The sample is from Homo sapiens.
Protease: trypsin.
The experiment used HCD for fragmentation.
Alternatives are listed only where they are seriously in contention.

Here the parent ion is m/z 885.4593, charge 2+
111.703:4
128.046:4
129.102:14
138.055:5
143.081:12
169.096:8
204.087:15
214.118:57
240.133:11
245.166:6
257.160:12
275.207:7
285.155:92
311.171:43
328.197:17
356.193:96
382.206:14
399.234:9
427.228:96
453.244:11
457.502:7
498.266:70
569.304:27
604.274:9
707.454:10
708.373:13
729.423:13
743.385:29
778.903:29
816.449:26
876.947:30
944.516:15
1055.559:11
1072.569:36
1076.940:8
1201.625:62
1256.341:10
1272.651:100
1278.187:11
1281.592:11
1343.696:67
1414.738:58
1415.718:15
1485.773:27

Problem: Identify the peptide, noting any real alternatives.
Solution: AAAAAAAAEQQSSNGPVKK
Conf.: 99%

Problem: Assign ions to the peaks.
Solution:
| m/z | ion |
|---|---|
| 275.207 | y2 +KK |
| 729.423 | y7 |
| 816.449 | y8 +S |
| 944.516 | y9 +Q |
| 1072.569 | y10 +Q |
| 1201.625 | y11 +E |
| 1272.651 | y12 +A |
| 1343.696 | y13 +A |
| 1414.738 | y14 +A |
| 1485.773 | y15 +A |
| 743.385 | y15++ |
| 778.903 | y16++ +A |
| 143.081 | b2 +AA |
| 214.118 | b3 +A |
| 285.155 | b4 +A |
| 356.193 | b5 +A |
| 427.228 | b6 +A |
| 498.266 | b7 +A |
| 569.304 | b8 +A |
| 129.102 | y1-H2O |
| 1281.592 | b15-H2O |
| 257.160 | a4 |
| 328.197 | a5 |
| 399.234 | a6 |
| 876.947 | parent-NH3++ |

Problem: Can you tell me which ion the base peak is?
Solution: For m/z 1272.651, the assignment is y12: the last 12 residues (AEQQSSNGPVKK), charge 1+.

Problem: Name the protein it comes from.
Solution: Beta-sarcoglycan (SGCB, Q16585), residues 2 to 20.